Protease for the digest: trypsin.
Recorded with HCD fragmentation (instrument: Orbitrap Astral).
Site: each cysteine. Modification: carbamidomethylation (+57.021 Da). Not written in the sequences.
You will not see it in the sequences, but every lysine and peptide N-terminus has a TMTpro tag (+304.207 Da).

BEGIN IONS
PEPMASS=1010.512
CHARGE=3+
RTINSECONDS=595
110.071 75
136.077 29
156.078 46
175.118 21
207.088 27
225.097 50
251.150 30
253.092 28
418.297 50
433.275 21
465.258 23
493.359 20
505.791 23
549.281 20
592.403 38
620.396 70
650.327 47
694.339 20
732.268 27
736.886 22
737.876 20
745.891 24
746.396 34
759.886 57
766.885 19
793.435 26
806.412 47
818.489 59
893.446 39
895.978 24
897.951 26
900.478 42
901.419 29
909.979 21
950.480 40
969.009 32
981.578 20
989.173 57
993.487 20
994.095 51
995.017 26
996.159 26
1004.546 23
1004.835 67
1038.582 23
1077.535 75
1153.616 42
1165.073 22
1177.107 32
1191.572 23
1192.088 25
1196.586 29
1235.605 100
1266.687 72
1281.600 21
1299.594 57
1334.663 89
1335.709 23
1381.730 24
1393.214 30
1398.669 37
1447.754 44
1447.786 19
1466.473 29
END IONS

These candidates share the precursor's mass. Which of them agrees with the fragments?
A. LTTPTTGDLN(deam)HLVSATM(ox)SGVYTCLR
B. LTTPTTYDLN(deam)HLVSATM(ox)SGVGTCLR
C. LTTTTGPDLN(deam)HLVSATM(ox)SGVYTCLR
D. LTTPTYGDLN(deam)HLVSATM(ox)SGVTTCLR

D; LTTPTYGDLN(deam)HLVSATM(ox)SGVTTCLR. How many b and y ions does each candidate match? 5 for A, 5 for B, 4 for C and 15 for D.

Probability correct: 95%
Interpreted peaks:
  110.071 Imm-H
  136.077 Imm-Y
  175.118 y1
  225.097 int N(deam)H-CO
  251.150 int HL
  253.092 int N(deam)H
  418.297 b1
  549.281 y4
  592.403 a3
  620.396 b3
  650.327 y5
  759.886 b11^2+
  806.412 y7
  818.489 b5
  893.446 y8
  900.478 b14-H2O^2+
  989.173 precursor-CH4SO^3+
  1004.835 precursor-NH3^3+
  1038.582 b7
  1077.535 y10-CH4SO
  1153.616 b8
  1196.586 y22-H2O^2+
  1235.605 y12-CH4SO
  1266.687 b9
  1281.600 y12-H2O
  1299.594 y12
  1334.663 y13-CH4SO
  1381.730 b10
  1398.669 y13
  1447.754 y14-CH4SO